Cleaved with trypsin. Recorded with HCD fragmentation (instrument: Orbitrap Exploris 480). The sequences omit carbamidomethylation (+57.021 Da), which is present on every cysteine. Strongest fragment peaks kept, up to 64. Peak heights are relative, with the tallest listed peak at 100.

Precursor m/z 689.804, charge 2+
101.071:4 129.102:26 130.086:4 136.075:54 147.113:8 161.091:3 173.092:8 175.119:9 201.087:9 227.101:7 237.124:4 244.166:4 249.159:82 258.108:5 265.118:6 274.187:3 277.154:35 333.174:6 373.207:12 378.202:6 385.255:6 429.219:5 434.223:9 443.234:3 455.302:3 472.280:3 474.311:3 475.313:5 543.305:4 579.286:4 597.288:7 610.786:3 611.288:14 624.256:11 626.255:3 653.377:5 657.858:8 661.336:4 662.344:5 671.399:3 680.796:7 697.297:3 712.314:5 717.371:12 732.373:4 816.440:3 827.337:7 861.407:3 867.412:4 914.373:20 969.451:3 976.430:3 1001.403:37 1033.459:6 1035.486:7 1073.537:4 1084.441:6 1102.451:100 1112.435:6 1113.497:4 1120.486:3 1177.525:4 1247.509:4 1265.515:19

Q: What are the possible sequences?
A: IYTSSDDYTGEK, 0.99

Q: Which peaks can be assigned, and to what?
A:
147.113: y(1) +K
333.174: y(3) +GE
434.223: y(4) +T
597.288: y(5) +Y
712.314: y(6) +D
827.337: y(7) +D
914.373: y(8) +S
1001.403: y(9) +S
1102.451: y(10) +T
1265.515: y(11) +Y
277.154: b(2) +IY
378.202: b(3) +T
129.102: y(1)-H2O
130.086: y(1)-NH3
1084.441: y(10)-H2O
1247.509: y(11)-H2O
624.256: y(11)-H2O++
249.159: a(2)
680.796: precursor-H2O++
237.124: internal-YT-CO
265.118: internal-YT
136.075: imm. Y